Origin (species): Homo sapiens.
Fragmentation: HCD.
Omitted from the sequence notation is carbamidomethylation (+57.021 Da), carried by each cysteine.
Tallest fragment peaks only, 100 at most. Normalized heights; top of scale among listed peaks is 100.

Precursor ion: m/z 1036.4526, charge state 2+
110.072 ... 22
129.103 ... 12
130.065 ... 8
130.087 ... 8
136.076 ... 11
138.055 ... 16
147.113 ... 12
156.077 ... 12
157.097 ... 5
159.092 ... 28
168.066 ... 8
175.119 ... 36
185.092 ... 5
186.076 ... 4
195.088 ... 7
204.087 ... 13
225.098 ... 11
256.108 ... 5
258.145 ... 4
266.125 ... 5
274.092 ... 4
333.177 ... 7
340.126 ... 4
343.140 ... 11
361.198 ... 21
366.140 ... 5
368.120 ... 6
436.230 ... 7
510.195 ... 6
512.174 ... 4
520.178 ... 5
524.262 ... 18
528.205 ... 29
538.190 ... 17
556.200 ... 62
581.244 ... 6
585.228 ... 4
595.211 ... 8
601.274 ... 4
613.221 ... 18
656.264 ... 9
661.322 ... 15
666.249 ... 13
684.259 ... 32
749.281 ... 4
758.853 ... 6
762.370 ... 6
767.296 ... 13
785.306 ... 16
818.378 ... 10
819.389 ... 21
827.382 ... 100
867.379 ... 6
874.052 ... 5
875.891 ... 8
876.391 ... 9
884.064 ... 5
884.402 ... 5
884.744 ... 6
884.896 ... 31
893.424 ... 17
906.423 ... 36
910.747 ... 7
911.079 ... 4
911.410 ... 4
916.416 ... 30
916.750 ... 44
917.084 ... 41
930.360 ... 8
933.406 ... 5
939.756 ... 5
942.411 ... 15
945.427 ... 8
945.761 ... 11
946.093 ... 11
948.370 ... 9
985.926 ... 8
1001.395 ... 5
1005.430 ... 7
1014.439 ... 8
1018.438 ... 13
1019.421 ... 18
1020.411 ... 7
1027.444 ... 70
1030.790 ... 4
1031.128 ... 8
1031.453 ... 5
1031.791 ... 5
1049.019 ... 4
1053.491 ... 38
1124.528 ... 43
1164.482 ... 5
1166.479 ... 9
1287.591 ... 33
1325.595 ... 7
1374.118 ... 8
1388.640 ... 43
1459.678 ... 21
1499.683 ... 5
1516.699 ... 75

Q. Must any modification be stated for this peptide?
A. Yes. The peptide carries the following: deamidation on N4.

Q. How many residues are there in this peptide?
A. Residue count: 18.

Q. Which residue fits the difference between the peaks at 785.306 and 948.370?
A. They sit 163.064 apart, and that matches tyrosine (Y) (residue mass 163.063).

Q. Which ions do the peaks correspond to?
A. y1 175.119, y2 361.198, y3 524.262, y4 661.322, y5 762.370, y6 819.389, y7 906.423, y8 1053.491, y9 1124.528, y10 1287.591, y11 1388.640, y12 1459.678, y13 1516.699, y13++ 758.853, y14++ 827.382, y15++ 884.896, y16++ 942.411, y17++ 985.926, b5 556.200, b6 613.221, b7 684.259, b8 785.306, b9 948.370, b11 1166.479, y13-NH3 1499.683, y14-H2O++ 818.378, y15-H2O++ 875.891, y15-NH3++ 876.391, y16-H2O++ 933.406, b5-H2O 538.190, b6-H2O 595.211, b7-H2O 666.249, b8-H2O 767.296, b9-H2O 930.360, b10-H2O 1001.395, a5 528.205, a6 585.228, a7 656.264, precursor-H2O++ 1027.444, internal HG 195.088, internal HGA 266.125, internal DN[+0.9840]H 368.120, imm(H) 110.072, imm(Y) 136.076, imm(W) 159.092

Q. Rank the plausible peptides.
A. TSDN[+0.9840]HGATYAFSGTHYWR
Reliability: very strong, 99%

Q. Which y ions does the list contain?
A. y1, y2, y3, y4, y5, y6, y7, y8, y9, y10, y11, y12, y13, y14, y15, y16 and y17.

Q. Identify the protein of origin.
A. Hemopexin (HPX, P02790), residues 267 to 284.

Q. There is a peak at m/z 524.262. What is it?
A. The annotation at m/z 524.262 is y3, which stands for the last 3 residues (YWR), charge 1+.